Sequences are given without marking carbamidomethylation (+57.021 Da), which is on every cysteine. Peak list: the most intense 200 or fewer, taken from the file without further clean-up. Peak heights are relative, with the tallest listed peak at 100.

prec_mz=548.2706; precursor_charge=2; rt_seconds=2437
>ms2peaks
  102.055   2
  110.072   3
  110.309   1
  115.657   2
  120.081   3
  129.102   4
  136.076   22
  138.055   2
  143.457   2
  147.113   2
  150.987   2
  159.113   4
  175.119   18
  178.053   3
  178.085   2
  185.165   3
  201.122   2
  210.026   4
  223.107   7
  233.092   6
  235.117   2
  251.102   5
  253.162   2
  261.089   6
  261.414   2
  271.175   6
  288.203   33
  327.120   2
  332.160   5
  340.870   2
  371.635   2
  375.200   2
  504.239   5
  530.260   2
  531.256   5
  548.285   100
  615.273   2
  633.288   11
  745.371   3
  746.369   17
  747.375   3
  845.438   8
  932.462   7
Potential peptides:
1. YSVLEEAER [99%]
Modified residues: none
Chemical formula: C47H74N12O18
Monoisotopic mass: 1094.5244 Da
Error: +2.0 ppm
Share of listed intensity explained: 37%
Backbone bonds with an ion: 7 of 8
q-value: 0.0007
Source protein: RCG49299 (Pcdhb5, A6J361)
Organism: Rattus norvegicus
Residues the ladder does not order: A7-E8
Peak annotations: 102.06 -> Imm-E | 136.08 -> Imm-Y | 175.12 -> y1 | 223.11 -> a2 | 233.09 -> b2-H2O | 251.10 -> b2 | 332.16 -> b3-H2O | 375.20 -> y3 | 504.24 -> y4 | 615.27 -> y5-H2O | 633.29 -> y5 | 746.37 -> y6 | 747.38 -> y6 isotope | 845.44 -> y7 | 932.46 -> y8

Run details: Organisms in this study: Mus musculus and Rattus norvegicus. The sample was digested using trypsin.